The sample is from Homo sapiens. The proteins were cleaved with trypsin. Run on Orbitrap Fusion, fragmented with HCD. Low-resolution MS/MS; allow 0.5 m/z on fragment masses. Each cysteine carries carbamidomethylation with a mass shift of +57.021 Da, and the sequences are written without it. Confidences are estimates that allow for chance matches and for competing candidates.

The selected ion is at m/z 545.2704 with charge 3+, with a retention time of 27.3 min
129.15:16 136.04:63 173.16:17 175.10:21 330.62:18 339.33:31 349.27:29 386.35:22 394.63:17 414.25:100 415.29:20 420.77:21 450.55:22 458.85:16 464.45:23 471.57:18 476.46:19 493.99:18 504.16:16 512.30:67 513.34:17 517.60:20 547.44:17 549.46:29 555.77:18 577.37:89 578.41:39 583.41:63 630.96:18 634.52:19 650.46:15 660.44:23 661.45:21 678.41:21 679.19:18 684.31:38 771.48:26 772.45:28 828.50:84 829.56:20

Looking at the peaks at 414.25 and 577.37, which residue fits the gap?
A residue mass of 163.06, that of tyrosine (Y), matches the observed gap of 163.12.

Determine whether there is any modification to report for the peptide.
Modifications to report: none.

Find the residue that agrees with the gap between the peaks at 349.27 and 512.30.
The observed gap, 163.03, agrees with the residue mass of tyrosine (Y), 163.06.

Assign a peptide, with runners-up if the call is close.
RSAVYTQGSTAYSSR (very high)

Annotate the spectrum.
m/z 129.15: a1+
m/z 136.04: imm. Y
m/z 175.10: y1+
m/z 349.27: y3+
m/z 386.35: y7++ or a4+
m/z 414.25: b4+
m/z 415.29: b4+ M+1
m/z 512.30: y4+
m/z 513.34: y4+ M+1
m/z 577.37: b5+
m/z 578.41: b5+ M+1
m/z 583.41: y5+
m/z 634.52: b12-H2O++
m/z 650.46: a6+
m/z 660.44: y12++ or b6-H2O+
m/z 678.41: b6+
m/z 684.31: y6+
m/z 771.48: y7+
m/z 828.50: y8+
m/z 829.56: y8+ M+1

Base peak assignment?
m/z 414.25 represents b4+, namely the first 4 residues (RSAV), charge 1+.